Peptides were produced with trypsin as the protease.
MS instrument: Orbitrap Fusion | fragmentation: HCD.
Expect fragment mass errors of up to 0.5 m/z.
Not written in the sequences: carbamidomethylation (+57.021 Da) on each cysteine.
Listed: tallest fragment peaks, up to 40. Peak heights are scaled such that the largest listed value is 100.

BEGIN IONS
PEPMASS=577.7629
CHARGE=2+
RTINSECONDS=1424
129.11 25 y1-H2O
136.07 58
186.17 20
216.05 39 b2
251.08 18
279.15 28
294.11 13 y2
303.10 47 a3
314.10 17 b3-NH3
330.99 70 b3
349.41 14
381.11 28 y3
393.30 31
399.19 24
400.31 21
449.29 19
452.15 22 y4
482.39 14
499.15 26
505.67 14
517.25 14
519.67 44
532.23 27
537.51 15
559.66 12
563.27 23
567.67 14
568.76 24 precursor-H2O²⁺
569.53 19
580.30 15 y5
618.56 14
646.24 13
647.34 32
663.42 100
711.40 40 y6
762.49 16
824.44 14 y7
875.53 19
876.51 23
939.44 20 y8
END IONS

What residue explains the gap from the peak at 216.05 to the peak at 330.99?
The two peaks differ by 114.94; this matches aspartate (D), residue mass 115.03.

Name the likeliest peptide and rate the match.
TNDLMQASM(+15.99)K
How sure: 99%
Also possible: nothing close

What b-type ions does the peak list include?
b2 and b3.

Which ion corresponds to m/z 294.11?
m/z 294.11 represents y2, namely the last 2 residues (MK), charge 1+.

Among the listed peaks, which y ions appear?
y2, y3, y4, y5, y6, y7 and y8.

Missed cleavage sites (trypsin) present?
None were missed.